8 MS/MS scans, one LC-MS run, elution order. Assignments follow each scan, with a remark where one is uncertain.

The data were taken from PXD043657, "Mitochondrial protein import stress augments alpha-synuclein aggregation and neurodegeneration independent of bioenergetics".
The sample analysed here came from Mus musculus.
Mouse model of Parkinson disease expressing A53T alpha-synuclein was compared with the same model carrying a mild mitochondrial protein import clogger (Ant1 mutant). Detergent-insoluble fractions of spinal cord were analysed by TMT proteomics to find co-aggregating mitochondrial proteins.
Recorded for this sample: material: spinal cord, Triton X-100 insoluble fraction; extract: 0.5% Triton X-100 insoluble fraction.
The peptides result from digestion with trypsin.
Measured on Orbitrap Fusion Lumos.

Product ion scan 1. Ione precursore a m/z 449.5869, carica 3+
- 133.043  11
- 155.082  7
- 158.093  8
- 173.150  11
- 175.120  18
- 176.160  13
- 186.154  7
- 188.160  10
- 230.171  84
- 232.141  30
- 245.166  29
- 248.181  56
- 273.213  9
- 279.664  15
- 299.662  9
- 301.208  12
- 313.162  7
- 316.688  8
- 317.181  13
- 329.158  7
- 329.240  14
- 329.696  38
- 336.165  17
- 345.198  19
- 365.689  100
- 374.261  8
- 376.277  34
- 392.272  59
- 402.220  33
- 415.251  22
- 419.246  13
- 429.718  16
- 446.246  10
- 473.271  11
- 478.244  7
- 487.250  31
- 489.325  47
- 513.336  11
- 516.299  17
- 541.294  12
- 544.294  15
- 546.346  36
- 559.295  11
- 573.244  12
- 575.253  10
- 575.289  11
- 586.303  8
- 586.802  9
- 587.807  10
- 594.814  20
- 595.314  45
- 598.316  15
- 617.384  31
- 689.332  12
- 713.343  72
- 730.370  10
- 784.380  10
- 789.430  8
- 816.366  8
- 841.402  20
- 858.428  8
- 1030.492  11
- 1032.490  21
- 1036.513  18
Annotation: 365.69 [b5²⁺], 230.17 [tag ion], 713.34 [b5-NH3], 489.33 [y2], 546.35 [y3], 376.28 [y1], 402.22 [b2], 617.38 [y4], 245.17 [y2²⁺], 841.40 [b7-NH3], 429.72 [b7²⁺], 279.66 [b3²⁺], 598.32 [b4-NH3], 541.29 [b3-NH3], 473.27 [y7²⁺], 730.37 [b5], 784.38 [b6-NH3], 299.66 [b4-NH3²⁺], 789.43 [y6], 858.43 [b7], 329.16 [int(DRG)]
Best hit: (+229.16)-GDRGDAGP(+15.99)K(+229.16)
Confidence in the match: 0.90
Calculated monoisotopic mass: 1345.7356 Da

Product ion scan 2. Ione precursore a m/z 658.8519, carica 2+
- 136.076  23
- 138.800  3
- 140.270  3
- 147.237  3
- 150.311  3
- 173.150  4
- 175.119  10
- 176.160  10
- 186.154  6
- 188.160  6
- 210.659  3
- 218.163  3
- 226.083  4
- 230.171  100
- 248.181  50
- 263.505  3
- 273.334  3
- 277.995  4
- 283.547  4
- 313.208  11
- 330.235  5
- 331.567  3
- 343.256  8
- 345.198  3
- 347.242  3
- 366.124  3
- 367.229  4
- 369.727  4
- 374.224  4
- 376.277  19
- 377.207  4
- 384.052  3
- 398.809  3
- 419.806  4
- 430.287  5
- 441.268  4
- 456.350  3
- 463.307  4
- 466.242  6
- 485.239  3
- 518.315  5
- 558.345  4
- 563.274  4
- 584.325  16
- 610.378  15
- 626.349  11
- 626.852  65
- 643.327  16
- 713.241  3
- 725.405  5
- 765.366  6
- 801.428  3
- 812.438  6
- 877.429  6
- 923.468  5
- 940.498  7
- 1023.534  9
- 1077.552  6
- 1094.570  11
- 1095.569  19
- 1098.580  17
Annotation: 230.17 [tag ion], 626.85 [p-CH4SO²⁺], 376.28 [y1], 643.33 [b4-CH4SO], 610.38 [y3], 940.50 [y6], 812.44 [y5], 877.43 [b6-CH4SO], 725.41 [y4], 923.47 [y6-NH3], 463.31 [y2], 377.21 [b1], 441.27 [b2-CH4SO]
Best hit: (+229.16)-M(+15.99)QSDFSK(+229.16)
Confidence in the match: 0.90
Calculated monoisotopic mass: 1315.6848 Da
Specificity: one end was not made by the enzyme

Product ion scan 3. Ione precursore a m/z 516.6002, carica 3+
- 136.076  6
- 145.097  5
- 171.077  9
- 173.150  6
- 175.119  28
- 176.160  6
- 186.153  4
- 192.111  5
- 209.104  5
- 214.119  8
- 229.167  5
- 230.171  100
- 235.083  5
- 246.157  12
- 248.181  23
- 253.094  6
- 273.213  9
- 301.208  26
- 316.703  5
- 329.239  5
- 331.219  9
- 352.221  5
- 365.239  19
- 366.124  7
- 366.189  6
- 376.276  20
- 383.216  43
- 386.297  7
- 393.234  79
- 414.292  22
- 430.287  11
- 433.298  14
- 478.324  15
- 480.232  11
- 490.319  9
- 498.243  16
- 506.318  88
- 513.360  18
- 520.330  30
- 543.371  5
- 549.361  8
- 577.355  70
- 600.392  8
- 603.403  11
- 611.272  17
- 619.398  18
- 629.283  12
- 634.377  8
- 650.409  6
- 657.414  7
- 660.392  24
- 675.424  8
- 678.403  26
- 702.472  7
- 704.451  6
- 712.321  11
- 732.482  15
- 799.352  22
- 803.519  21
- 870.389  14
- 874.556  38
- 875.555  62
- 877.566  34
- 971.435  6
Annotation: no ion series assigned
Best hit: no peptide assigned

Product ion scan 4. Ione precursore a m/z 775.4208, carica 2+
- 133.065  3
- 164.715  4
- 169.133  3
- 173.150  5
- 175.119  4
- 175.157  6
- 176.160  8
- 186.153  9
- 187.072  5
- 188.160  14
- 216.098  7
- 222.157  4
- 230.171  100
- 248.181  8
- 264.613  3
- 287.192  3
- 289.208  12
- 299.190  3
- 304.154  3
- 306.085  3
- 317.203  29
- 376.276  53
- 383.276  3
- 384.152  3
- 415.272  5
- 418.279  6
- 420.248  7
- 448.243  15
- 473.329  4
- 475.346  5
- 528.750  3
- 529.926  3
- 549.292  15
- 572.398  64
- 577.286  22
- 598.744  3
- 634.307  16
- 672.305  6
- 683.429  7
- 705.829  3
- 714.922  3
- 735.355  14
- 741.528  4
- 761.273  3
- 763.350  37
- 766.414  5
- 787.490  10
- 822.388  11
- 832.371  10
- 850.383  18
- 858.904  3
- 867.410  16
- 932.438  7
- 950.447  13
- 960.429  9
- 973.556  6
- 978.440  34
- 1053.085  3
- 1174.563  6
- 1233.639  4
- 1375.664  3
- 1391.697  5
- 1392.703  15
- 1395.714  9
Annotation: 230.17 [tag ion], 572.40 [y3], 376.28 [y1], 763.35 [b5], 978.44 [b7], 317.20 [b1], 577.29 [b3], 850.38 [b6], 634.31 [b4], 448.24 [b2], 549.29 [a3], 735.36 [a5], 950.45 [a7], 289.21 [a1], 822.39 [a6], 787.49 [y5], 832.37 [b6-H2O], 960.43 [b7-H2O], 420.25 [a2], 683.43 [y4-NH3], 216.10 [int(SQ)], 1174.56 [b9], 973.56 [y7], 766.41 [p-H2O²⁺], 187.07 [int(EG)], 475.35 [y2], 1233.64 [y9]
Best hit: (+229.16)-SMEGESQPVK(+229.16)
Confidence in the match: 0.99
Calculated monoisotopic mass: 1548.8223 Da
Specificity: one end was not made by the enzyme

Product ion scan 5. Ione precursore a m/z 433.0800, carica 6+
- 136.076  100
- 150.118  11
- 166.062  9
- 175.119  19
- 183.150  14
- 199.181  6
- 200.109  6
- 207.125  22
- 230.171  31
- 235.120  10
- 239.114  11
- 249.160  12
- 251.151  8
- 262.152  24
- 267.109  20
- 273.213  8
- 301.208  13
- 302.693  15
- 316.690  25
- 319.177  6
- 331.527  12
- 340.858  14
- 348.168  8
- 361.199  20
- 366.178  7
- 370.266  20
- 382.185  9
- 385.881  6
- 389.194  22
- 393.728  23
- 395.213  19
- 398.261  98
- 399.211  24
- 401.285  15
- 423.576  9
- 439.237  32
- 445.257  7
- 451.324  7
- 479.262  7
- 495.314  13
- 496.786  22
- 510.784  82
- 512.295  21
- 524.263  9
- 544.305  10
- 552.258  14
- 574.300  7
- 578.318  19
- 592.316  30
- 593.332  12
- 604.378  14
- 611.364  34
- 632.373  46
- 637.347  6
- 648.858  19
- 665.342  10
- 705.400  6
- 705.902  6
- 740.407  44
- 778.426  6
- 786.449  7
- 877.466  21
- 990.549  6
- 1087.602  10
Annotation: 136.08 [imm(Y)], 398.26 [b2], 510.78 [b8²⁺], 632.37 [b4], 740.41 [y6], 611.36 [y5], 439.24 [y7²⁺], 230.17 [tag ion], 592.32 [b9²⁺], 316.69 [b4²⁺], 262.15 [y2], 399.21 [y3], 393.73 [b6²⁺], 207.13 [int(PH-CO)], 389.19 [int(PHPG)], 877.47 [y7], 512.30 [y4], 370.27 [a2], 267.11 [int(HE)], 175.12 [y1], 395.21 [b9³⁺], 648.86 [b10²⁺], 552.26 [int(PGPHY)], 604.38 [a4], 340.86 [b8³⁺], 495.31 [b3], 239.11 [int(HE-CO)], 544.31 [y9²⁺], 1087.60 [y9], 235.12 [int(PH)], 665.34 [int(PGPHYL)], 382.19 [y3-NH3], 251.15 [int(IH)], 348.17 [int(HEV-H2O)], 574.30 [int(PPIHE)], 786.45 [b6], 366.18 [int(HEV)], 479.26 [int(IHEV)], 445.26 [int(PPIH)], 200.11 [y3²⁺], 990.55 [y8], 705.90 [b11²⁺ M+1], 705.40 [b11²⁺]
Best hit: (+229.16)-PAPHPGPHYLLPPIHEVIHSR
Confidence in the match: 0.99
Calculated monoisotopic mass: 2592.4280 Da
Specificity: one end was not made by the enzyme

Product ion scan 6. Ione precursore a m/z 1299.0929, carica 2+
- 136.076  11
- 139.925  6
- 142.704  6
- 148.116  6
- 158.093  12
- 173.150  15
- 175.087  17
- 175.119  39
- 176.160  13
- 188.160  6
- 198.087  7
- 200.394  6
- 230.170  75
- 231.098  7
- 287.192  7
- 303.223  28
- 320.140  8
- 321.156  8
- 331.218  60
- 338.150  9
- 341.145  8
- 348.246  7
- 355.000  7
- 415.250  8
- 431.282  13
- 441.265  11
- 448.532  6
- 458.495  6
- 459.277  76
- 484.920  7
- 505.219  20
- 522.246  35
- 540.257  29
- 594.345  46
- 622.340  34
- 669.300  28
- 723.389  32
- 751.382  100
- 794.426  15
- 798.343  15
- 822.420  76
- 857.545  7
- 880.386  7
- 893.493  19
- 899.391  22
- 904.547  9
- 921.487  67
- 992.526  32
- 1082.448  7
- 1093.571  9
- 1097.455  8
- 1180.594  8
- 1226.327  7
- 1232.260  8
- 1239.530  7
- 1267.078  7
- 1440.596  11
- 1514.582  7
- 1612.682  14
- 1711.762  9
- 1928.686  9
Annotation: 751.38 [b4], 822.42 [b5], 459.28 [b2], 230.17 [tag ion], 921.49 [b6], 331.22 [b1], 594.35 [a3], 175.12 [y1], 522.25 [y3-H2O], 622.34 [b3], 723.39 [a4], 992.53 [b7], 540.26 [y3], 669.30 [y4], 303.22 [a1], 899.39 [y6], 893.49 [a6], 794.43 [a5], 798.34 [y5], 1612.68 [y13-CH4SO], 431.28 [a2], 158.09 [y1-NH3], 1440.60 [y11-CH4SO], 441.27 [b2-H2O], 136.08 [imm(Y)], 1093.57 [b8], 1711.76 [y14-CH4SO], 1180.59 [b9], 321.16 [y2-NH3], 1239.53 [y9-CH4SO], 231.10 [int(ET)]
Best hit: (+229.16)-TQYEAVATSNM(+15.99)QETEEW(+15.99)YR
Confidence in the match: 0.75
Other contenders: another sequence or form (confidence 0.25)

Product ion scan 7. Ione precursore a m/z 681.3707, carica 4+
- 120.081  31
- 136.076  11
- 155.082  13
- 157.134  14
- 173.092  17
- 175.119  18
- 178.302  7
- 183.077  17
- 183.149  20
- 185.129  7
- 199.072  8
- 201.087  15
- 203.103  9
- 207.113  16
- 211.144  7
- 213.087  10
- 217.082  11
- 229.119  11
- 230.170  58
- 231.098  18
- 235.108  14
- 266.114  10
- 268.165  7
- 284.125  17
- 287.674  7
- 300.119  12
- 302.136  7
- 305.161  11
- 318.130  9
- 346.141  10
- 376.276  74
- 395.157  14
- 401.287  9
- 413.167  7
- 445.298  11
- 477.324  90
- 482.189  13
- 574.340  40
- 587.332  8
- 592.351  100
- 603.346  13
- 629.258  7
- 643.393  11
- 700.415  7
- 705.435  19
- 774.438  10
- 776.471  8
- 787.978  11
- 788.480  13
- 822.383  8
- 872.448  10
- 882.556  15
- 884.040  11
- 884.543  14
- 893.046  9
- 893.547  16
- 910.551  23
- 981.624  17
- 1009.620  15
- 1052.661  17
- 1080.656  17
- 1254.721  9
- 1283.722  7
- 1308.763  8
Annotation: 592.35 [y3], 477.32 [y2], 376.28 [y1], 230.17 [tag ion], 574.34 [y3-H2O], 120.08 [imm(F)], 183.15 [int(PI-CO)], 705.44 [y4], 231.10 [int(TE)], 173.09 [a2], 183.08 [b2-H2O], 284.13 [b3-H2O], 893.55 [y14²⁺ M+1], 207.11 [int(SF-CO)], 201.09 [b2], 235.11 [int(SF)], 157.13 [int(AL-CO)], 884.54 [y14-H2O²⁺ M+1], 788.48 [y12²⁺ M+1], 300.12 [int(SDP)], 884.04 [y14-H2O²⁺], 217.08 [int(ES)], 787.98 [y12²⁺], 136.08 [imm(Y)], 643.39 [int(PILYR)], 229.12 [int(LD)], 213.09 [int(DP)], 893.05 [y14²⁺], 318.13 [int(TES)], 203.10 [int(TE-CO)], 776.47 [y5], 199.07 [int(ES-H2O)], 268.17 [int(PVA)], 185.13 [int(AL)], 413.17 [b4-H2O], 287.67 [y3-H2O²⁺], 302.14 [b3], 211.14 [int(PI)]
Best hit: EATESFASDPILYRPVAVALDTK(+229.16)
Confidence in the match: 0.90
Calculated monoisotopic mass: 2721.4428 Da

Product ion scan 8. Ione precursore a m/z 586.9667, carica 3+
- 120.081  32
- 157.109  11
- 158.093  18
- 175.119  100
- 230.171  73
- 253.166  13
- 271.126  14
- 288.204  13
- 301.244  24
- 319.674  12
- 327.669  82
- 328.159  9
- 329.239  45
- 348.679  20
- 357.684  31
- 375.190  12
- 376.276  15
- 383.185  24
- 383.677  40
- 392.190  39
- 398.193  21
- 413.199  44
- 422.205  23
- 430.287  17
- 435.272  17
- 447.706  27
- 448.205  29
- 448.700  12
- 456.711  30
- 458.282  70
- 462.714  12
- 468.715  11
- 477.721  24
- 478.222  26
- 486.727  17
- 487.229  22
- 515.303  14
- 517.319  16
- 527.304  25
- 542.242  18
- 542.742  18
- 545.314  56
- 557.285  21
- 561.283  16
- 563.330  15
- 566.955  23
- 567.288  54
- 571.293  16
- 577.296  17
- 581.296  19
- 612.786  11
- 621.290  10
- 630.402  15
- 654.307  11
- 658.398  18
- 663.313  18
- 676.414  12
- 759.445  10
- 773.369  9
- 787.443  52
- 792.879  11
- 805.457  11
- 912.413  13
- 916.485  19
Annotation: 175.12 [y1], 230.17 [tag ion], 458.28 [b2], 545.31 [b3], 787.44 [b5], 329.24 [b1], 120.08 [imm(F)], 478.22 [y7-H2O²⁺ M+1], 527.30 [b3-H2O], 301.24 [a1], 477.72 [y7-H2O²⁺], 581.30 [p-NH3³⁺], 658.40 [b4], 542.74 [y8-H2O²⁺ M+1], 158.09 [y1-NH3], 542.24 [y8-H2O²⁺], 486.73 [y7²⁺], 435.27 [y3], 430.29 [a2], 517.32 [a3], 563.33 [y4], 630.40 [a4], 288.20 [y2], 676.41 [y5], 805.46 [y6], 157.11 [y1-H2O], 759.45 [a5]
Best hit: (+229.16)-VESLEEEIQFLR and a calcium ion in place of two protons (+37.947 Da), position not fixed by the fragments
Confidence in the match: 0.90